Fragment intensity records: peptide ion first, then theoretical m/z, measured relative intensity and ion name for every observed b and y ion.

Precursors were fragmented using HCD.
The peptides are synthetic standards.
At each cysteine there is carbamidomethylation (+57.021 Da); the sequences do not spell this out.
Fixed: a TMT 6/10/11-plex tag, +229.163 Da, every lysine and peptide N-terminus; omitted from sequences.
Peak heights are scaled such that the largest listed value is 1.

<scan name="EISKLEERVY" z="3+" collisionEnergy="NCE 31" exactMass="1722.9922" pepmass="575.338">
<mzs>182.081 281.150 359.213 437.251 458.797 472.297 515.339 566.293 579.860 626.859 644.382 683.401 808.420</mzs>
<intensities>0.080 0.040 0.090 0.120 0.150 0.090 0.290 0.400 1.000 0.120 0.290 0.190 0.050</intensities>
<annotation>"y(1)" "y(2)" "b(1)" "y(3)" "b(4)^2" "b(2)" "b(5)^2" "y(4)" "b(6)^2" "y(8)^2" "b(7)^2" "y(9)^2" "y(6)"</annotation>
</scan>

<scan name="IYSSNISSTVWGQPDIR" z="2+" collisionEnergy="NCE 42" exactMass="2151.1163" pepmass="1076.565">
<mzs>175.119 288.203 343.254 500.283 506.318 593.350 628.341 680.382 685.363 794.425 871.442 907.509 970.510 994.541 1081.573 1158.590 1245.622 1358.706 1646.813</mzs>
<intensities>0.360 1.000 0.360 0.070 0.150 0.090 0.010 0.070 0.040 0.200 0.040 0.070 0.020 0.040 0.020 0.010 0.030 0.010 0.010</intensities>
<annotation>"y(1)" "y(2)" "b(1)" "y(4)" "b(2)" "b(3)" "y(5)" "b(4)" "y(6)" "b(5)" "y(7)" "b(6)" "y(8)" "b(7)" "b(8)" "y(10)" "y(11)" "y(12)" "y(15)"</annotation>
</scan>

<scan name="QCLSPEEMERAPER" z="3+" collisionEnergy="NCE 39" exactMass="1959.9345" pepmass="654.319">
<mzs>175.119 304.162 314.680 358.229 401.214 444.721 472.251 509.243 518.259 628.353 631.344 665.806 718.376 722.348 745.352 757.395 802.364 829.397 893.919 944.471 1073.513</mzs>
<intensities>1.000 0.020 0.150 0.290 0.200 0.260 0.230 0.230 0.410 0.060 0.260 0.090 0.450 0.060 0.050 0.030 0.090 0.030 0.140 0.090 0.050</intensities>
<annotation>"y(1)" "y(2)" "y(5)^2" "b(1)" "y(3)" "y(7)^2" "y(4)" "y(8)^2" "b(2)" "y(5)" "b(3)" "y(11)^2" "b(4)" "y(12)^2" "b(10)^2" "y(6)" "y(13)^2" "b(12)^2" "b(13)^2" "b(6)" "b(7)"</annotation>
</scan>

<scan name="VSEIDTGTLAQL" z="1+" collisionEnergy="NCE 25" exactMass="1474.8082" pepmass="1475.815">
<mzs>260.160 329.239 416.271 545.313 658.397 703.398 773.424 818.425 874.472 931.509 1032.541 1145.625 1147.584 1216.662 1344.721</mzs>
<intensities>0.020 0.140 0.060 0.240 0.370 0.020 1.000 0.010 0.370 0.200 0.450 0.720 0.040 0.900 0.720</intensities>
<annotation>"y(2)" "b(1)" "b(2)" "b(3)" "b(4)" "y(7)" "b(5)" "y(8)" "b(6)" "y(9)" "b(8)" "b(9)" "y(11)" "b(10)" "b(11)"</annotation>
</scan>

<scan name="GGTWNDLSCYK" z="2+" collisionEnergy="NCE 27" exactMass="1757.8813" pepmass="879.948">
<mzs>287.192 344.213 376.276 445.261 539.339 631.340 699.370 745.383 786.402 860.410 899.486 973.494 1014.513 1060.526 1128.556 1220.557 1314.635 1383.620 1415.683 1472.704</mzs>
<intensities>0.150 0.100 0.480 0.260 0.220 0.150 0.230 0.180 0.340 1.000 0.770 0.130 0.100 0.090 0.100 0.050 0.050 0.040 0.020 0.020</intensities>
<annotation>"b(1)" "b(2)" "y(1)" "b(3)" "y(2)" "b(4)" "y(3)" "b(5)" "y(4)" "b(6)" "y(5)" "b(7)" "y(6)" "b(8)" "y(7)" "b(9)" "y(8)" "b(10)" "y(9)" "y(10)"</annotation>
</scan>